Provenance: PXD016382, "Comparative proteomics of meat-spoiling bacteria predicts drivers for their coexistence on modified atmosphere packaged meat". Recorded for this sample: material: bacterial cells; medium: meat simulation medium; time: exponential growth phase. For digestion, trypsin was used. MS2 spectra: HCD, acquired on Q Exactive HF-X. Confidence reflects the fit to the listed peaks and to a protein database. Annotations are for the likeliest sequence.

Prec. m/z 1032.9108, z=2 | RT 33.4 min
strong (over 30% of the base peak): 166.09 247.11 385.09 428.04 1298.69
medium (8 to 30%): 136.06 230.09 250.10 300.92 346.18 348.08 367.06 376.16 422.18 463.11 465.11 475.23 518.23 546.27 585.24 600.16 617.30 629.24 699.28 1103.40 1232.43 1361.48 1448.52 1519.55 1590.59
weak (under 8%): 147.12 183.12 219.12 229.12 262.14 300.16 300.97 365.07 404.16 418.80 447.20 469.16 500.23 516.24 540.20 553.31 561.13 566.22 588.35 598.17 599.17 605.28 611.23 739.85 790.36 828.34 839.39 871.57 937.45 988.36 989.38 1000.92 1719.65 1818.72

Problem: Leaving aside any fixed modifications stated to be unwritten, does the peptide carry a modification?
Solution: Yes, report oxidation on M2, carbamidomethylation on C11 and carbamidomethylation on C15.

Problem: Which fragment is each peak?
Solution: 147.12 is y1, 262.14 is y2, 422.18 is y3, 585.24 is y4, 699.28 is y5, 828.34 is y6, 988.36 is y7, 1103.40 is y8, 1232.43 is y9, 1361.48 is y10, 1448.52 is y11, 1519.55 is y12, 1590.59 is y13, 1719.65 is y14, 1818.72 is y15, 247.11 is b2, 346.18 is b3, 475.23 is b4, 546.27 is b5, 617.30 is b6, 404.16 is y3-H2O, 183.12 is b2-CH4SO, 553.31 is b6-CH4SO, 219.12 is a2, 300.16 is internal-VEA, 376.16 is internal-M(ox)VE

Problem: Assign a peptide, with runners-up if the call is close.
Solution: VM(ox)VEAASEEDC(cam)ENYC(cam)DK [99%]

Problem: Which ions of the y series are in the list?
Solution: y1, y2, y3, y4, y5, y6, y7, y8, y9, y10, y11, y12, y13, y14 and y15.

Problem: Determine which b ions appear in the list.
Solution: b2, b3, b4, b5 and b6.